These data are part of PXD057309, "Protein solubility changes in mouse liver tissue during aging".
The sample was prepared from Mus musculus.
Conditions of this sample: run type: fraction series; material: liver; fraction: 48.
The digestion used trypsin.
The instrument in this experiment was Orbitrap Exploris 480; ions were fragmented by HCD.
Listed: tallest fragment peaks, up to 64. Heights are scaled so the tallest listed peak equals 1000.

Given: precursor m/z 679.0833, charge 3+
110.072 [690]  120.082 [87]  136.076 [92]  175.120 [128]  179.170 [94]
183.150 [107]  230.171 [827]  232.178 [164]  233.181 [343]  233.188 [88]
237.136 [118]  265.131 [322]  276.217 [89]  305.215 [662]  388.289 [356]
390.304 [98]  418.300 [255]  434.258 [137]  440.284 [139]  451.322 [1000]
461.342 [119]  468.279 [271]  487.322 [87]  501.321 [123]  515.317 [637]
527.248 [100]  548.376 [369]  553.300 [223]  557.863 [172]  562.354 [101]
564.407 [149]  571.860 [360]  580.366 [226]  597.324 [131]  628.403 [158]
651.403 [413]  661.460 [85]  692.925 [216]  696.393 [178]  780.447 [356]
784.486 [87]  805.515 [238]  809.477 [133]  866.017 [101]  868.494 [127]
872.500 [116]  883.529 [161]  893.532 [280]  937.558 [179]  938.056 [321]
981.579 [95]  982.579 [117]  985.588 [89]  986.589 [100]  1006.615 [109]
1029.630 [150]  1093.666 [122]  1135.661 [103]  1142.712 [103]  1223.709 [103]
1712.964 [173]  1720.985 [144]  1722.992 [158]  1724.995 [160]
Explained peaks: 451.322 -> y1 +K(tmtpro), 580.366 -> y2 +E, 651.403 -> y3 +A, 780.447 -> y4 +E, 893.532 -> y5 +I, 1006.615 -> y6 +I, 1135.661 -> y7 +E, 784.486 -> y8++ +K(tmtpro), 468.279 -> b1 +(tmtpro)-Y, 1029.630 -> b3 +K(tmtpro)E, 515.317 -> b3++, 1142.712 -> b4 +I, 571.860 -> b4++, 628.403 -> b5++ +I, 692.925 -> b6++ +E, 562.354 -> y2-H2O, 440.284 -> a1, 136.076 -> imm. Y, 305.215 -> cleaved tag
Leading candidate: (tmtpro)-YK(tmtpro)EIIEAEK(tmtpro) [confident]
Mods: a TMTpro tag on the N-terminus, a TMTpro tag on K2 and a TMTpro tag on K9; Formula: C75[13C]21H158N14[15N]6O26; Calculated monoisotopic mass: 2034.2183 Da; Share of listed intensity explained: 40%; Protein match: Integrin alpha-9 (Itga9, B8JK39); Observed mass: 2034.228 Da